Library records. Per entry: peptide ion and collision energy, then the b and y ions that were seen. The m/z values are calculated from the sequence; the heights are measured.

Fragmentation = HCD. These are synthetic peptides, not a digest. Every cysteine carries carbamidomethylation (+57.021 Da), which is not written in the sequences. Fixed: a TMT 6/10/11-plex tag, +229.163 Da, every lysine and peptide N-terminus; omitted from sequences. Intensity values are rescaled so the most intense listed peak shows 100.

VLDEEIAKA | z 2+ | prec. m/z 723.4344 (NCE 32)
329.24[79] [b_1]
442.32[31] [b_2]
447.31[26] [y_2]
518.35[41] [y_3]
557.35[97] [b_3]
631.43[29] [y_4]
678.91[100] [b_8 2+]
686.39[20] [b_4]
760.48[23] [y_5]
815.43[36] [b_5]
889.52[65] [y_6]
928.52[25] [b_6]
999.56[17] [b_7]
1004.55[27] [y_7]
1117.63[52] [y_8]

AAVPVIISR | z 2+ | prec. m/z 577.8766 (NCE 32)
175.12[40] [y_1]
262.15[7] [y_2]
301.21[30] [b_1]
372.24[46] [b_2]
375.24[5] [y_3]
471.31[100] [b_3]
488.32[4] [y_4]
568.37[5] [b_4]
587.39[3] [y_5]
667.43[98] [b_5]
684.44[96] [y_6]
780.52[84] [b_6]
783.51[24] [y_7]
854.55[53] [y_8]
893.60[23] [b_7]
980.63[21] [b_8]

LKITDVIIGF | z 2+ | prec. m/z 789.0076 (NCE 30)
166.09[2] [y_1]
223.11[2] [y_2]
336.19[3] [y_3]
515.34[36] [b_5 2+]
564.87[50] [b_6 2+]
621.42[100] [b_7 2+]
677.96[48] [b_8 2+]
706.47[18] [b_9 2+]
1029.67[3] [b_5]
1128.74[4] [b_6]
1241.82[5] [b_7]

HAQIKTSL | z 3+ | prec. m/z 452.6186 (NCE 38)
110.07[10] [Imm-H]
132.10[14] [y_1]
184.12[18] [b_1 2+]
219.13[22] [y_2]
219.64[13] [b_2 2+]
283.67[100] [b_3 2+]
320.18[2] [y_3]
340.21[6] [b_4 2+]
367.23[98] [b_1]
438.27[84] [b_2]
518.84[42] [b_5 2+]
566.32[82] [b_3]
569.36[8] [b_6 2+]
677.44[31] [y_4]
679.41[9] [b_4]
790.52[10] [y_5]

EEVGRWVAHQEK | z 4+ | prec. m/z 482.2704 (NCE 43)
359.21[28] [b_1]
376.28[100] [y_1]
385.72[8] [y_4 2+]
400.73[88] [b_5 2+]
421.24[3] [y_5 2+]
431.90[1] [b_9 3+]
474.59[3] [b_10 3+]
480.28[7] [y_10 3+]
488.26[44] [b_2]
493.77[36] [b_6 2+]
505.32[68] [y_2]
517.60[1] [b_11 3+]
543.30[79] [b_7 2+]
563.81[1] [y_7 2+]
578.82[63] [b_8 2+]
587.32[13] [b_3]
644.35[10] [b_4]
647.35[16] [b_9 2+]
711.38[2] [b_10 2+]
770.44[4] [y_4]
775.90[2] [b_11 2+]
784.43[7] [y_11 2+]
800.45[3] [b_5]
841.47[3] [y_5]
986.53[2] [b_6]
1085.59[2] [b_7]
1156.63[5] [b_8]

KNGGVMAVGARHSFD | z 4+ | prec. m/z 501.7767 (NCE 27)
134.04[11] [y_1]
281.11[11] [y_2]
395.19[11] [y_7 2+]
408.26[5] [b_4 2+]
444.72[11] [y_8 2+]
457.79[47] [b_5 2+]
500.63[16] [b_11 3+]
523.32[63] [b_6 2+]
546.32[37] [b_12 3+]
558.83[100] [b_7 2+]
575.33[79] [b_13 3+]
608.37[5] [b_8 2+]
624.35[11] [b_14 3+]
789.36[37] [y_7]

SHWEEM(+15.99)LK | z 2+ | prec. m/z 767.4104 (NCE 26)
317.20[68] [b_1]
376.28[81] [y_1]
454.26[100] [b_2]
489.36[30] [y_2]
609.31[53] [y_7 2+]
636.40[29] [y_3]
640.34[53] [b_3]
765.44[40] [y_4]
769.38[71] [b_4]
894.48[50] [y_5]
898.43[58] [b_5]
1045.46[19] [b_6]
1080.56[62] [y_6]
1158.55[24] [b_7]
1217.62[32] [y_7]

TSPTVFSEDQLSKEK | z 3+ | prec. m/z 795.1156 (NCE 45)
331.22[100] [b_1]
376.28[61] [y_1]
418.25[90] [b_2]
431.79[2] [y_3 2+]
475.31[5] [y_4 2+]
505.32[35] [y_2]
515.30[6] [b_3]
531.85[3] [y_5 2+]
595.88[6] [y_6 2+]
616.35[82] [b_4]
653.39[3] [y_7 2+]
715.42[47] [b_5]
862.49[10] [b_6]
884.50[2] [y_11 2+]
949.61[12] [y_4]
1062.69[4] [y_5]
1078.56[3] [b_8]
1190.75[2] [y_6]
1193.59[9] [b_9]
1305.78[1] [y_7]
1321.65[2] [b_10]
1521.85[2] [y_9]

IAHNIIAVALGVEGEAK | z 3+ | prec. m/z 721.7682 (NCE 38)
276.18[7] [b_3 2+]
333.20[75] [b_4 2+]
343.25[1] [b_1]
376.28[12] [y_1]
389.74[85] [b_5 2+]
414.29[3] [b_2]
446.28[49] [b_6 2+]
447.31[20] [y_2]
481.80[100] [b_7 2+]
531.34[27] [b_8 2+]
551.35[6] [b_3]
566.86[16] [b_9 2+]
576.36[6] [y_3]
633.38[25] [y_4]
651.91[2] [b_11 2+]
665.39[6] [b_4]
762.42[16] [y_5]
778.48[5] [b_5]
861.49[5] [y_6]
891.56[3] [b_6]
918.51[16] [y_7]
962.60[3] [b_7]
1031.59[4] [y_8]
1061.67[2] [b_8]
1102.63[3] [y_9]
1132.70[2] [b_9]